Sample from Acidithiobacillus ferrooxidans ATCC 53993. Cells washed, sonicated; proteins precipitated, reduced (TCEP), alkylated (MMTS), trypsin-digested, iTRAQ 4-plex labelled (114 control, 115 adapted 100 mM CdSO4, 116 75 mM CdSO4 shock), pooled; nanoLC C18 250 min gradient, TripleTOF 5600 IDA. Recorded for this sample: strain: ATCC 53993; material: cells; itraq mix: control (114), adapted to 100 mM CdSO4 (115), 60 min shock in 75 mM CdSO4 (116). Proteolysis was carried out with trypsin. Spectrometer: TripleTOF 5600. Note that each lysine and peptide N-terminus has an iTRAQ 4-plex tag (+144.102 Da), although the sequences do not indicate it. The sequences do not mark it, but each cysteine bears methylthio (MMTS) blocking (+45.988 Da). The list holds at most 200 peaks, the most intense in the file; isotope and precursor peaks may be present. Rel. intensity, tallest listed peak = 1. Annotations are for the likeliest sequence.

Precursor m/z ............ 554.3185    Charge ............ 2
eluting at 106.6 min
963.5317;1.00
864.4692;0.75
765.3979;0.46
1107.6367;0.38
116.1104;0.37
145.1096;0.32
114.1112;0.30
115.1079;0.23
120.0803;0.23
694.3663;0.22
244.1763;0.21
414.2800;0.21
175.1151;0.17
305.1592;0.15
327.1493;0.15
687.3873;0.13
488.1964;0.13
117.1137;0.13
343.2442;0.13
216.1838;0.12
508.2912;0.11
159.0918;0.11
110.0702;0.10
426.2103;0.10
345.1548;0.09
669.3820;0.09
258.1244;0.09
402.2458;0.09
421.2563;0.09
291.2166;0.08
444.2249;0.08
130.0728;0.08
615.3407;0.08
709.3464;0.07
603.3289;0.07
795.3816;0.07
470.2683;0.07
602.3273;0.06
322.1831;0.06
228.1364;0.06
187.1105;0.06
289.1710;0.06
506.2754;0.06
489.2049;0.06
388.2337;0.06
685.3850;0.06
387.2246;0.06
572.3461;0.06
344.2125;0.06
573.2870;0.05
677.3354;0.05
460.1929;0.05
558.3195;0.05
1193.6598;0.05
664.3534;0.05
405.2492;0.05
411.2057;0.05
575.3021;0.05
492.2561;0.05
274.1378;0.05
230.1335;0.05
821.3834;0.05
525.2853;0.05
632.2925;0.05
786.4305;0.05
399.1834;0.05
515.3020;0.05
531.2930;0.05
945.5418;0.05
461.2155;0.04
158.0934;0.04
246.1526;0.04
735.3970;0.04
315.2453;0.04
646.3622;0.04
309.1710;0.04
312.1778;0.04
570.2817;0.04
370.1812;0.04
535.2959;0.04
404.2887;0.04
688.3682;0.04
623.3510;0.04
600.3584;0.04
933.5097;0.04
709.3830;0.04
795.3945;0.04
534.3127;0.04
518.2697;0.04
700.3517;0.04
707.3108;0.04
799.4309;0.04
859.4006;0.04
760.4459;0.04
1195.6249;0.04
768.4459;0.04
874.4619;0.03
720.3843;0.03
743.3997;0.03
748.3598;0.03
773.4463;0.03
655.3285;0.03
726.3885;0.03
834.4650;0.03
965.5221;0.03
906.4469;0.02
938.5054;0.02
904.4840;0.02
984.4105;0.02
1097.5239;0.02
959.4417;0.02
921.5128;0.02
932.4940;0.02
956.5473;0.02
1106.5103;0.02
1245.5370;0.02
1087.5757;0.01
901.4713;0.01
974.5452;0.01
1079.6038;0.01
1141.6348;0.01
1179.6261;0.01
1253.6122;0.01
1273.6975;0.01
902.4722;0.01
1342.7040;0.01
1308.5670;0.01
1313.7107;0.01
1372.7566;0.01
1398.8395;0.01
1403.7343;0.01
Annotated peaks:
- y1, 175.1151
- y2, 322.1831
- y3, 421.2563
- y4, 508.2912
- y5, 694.3663
- y6, 765.3979
- y7, 864.4692
- b1, 244.1763
- b2, 343.2442
- b3, 414.2800
- b4, 600.3584
- b5, 687.3873
- y1-NH3, 158.0934
- y2-NH3, 305.1592
- y5-NH3, 677.3354
- b5-H2O, 669.3820
- b6-H2O, 768.4459
- a1, 216.1838
- a2, 315.2453
- prec, 1107.6367
- int AWS, 345.1548
- int VAWS, 444.2249
- imm F, 120.0803
- imm W, 159.0918
- whole tag, 145.1096
- tag reporter, 114.1112
- tag reporter, 115.1079
- tag reporter, 116.1104
- tag reporter, 117.1137
What it could be:
#1 VVAWSVFR (firm)
Modified residues: only the fixed ones; Chemical formula: C51[13C]3H82N13[15N]O11; Mass error: -12.1 ppm; Bond coverage: 7 of 7; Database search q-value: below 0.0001; Neutral mass: 1106.622 Da; Residues the ladder does not order: none